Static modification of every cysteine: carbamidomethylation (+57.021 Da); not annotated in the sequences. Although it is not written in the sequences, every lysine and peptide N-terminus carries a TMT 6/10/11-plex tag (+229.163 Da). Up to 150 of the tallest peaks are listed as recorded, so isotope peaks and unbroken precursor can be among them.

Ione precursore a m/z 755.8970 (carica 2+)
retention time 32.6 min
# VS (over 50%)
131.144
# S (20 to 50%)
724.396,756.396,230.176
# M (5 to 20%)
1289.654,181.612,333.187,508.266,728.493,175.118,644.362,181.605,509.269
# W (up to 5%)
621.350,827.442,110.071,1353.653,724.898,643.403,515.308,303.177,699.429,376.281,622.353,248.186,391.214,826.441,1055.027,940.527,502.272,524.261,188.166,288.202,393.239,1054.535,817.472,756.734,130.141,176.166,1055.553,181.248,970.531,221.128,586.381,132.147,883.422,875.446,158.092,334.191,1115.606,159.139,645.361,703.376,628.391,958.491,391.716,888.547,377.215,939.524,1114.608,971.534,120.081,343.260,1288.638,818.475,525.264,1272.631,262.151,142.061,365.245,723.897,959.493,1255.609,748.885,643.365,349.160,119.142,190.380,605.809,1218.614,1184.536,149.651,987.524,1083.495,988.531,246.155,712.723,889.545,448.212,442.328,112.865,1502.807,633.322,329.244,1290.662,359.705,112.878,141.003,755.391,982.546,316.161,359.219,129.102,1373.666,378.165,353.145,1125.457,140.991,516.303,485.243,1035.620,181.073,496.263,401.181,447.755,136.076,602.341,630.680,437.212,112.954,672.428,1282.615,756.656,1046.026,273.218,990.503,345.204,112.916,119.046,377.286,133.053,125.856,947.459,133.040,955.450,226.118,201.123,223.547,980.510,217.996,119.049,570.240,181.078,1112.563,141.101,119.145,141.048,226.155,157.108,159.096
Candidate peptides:
#1 YDIPVVM(+15.99)DSAR 99%
Precursor error: +6.2 ppm
Intensity explained: 34%
Bond coverage: 8 of 10
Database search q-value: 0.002
From protein: Tryptophanase (tnaA, Q8XB34)
Residues: 220-230
Neutral mass: 1509.779 Da
Order not fixed by the main ion series: P4-V5, V6-M7
Annotation: 130.141 tag reporter; 131.144 tag reporter; 132.147 tag reporter iso1; 136.076 Y immonium; 157.108 y1-H2O; 158.092 y1-NH3; 175.118 y1; 246.155 y2; 316.161 y3-NH3; 333.187 y3; 334.191 y3 iso1; 365.245 a1; 393.239 b1; 437.212 y8-NH3++; 448.212 y4; 502.272 y9++; 508.266 b2; 509.269 b2 iso1; 621.350 b3; 723.897 precursor-CH4SO++; 817.472 b5; 818.475 b5 iso1; 1114.608 b8-CH4SO; 1115.606 b8-CH4SO iso1

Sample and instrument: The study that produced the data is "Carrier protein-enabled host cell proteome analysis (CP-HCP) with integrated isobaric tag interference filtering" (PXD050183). Origin (species): Escherichia coli. Sample conditions: strain: DH5-alpha; material: cell lysate digest; medium: LB broth. Digestion enzyme: trypsin. Spectra from Orbitrap Fusion, fragmentation method HCD.